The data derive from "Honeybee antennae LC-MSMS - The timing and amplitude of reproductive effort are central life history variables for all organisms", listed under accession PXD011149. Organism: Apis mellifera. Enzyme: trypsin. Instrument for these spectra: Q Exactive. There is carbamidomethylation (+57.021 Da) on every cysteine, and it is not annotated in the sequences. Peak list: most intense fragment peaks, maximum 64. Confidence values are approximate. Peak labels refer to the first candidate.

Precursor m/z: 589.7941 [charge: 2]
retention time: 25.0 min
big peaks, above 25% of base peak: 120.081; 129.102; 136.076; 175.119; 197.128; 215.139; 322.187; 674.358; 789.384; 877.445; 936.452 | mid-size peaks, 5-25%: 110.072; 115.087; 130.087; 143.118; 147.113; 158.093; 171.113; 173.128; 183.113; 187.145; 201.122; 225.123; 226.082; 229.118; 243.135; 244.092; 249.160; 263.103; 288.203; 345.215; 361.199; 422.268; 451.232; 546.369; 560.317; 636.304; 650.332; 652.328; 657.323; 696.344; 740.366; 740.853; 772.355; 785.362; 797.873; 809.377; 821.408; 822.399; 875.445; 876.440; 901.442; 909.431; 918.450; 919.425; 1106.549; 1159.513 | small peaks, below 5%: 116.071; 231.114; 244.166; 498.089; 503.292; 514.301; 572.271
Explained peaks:
imm. F: 120.08
y1-17: 158.09
y1: 175.12
a2: 215.14
b2-18: 225.12
b2: 243.14
FD internal: 263.10
y2: 288.20
y4: 503.29
y5: 560.32
y6: 674.36
y7-17: 772.36
y7: 789.38
y8-18: 918.45
y8-17: 919.43
y8: 936.45
Putative IDs:
- ELFDNGNTIR 99%
Theoretical neutral mass: 1177.5728 Da | Intensity explained: 48% | Bond coverage: 7 of 9 | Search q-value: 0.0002 | Protein: Protein bark beetle (LOC725269, A0A7M7L8W3) | Location: 772-781 | Organism: Apis mellifera | Neutral mass: 1177.574 Da | Residues whose order the peaks leave open: E1-L2, N7-T8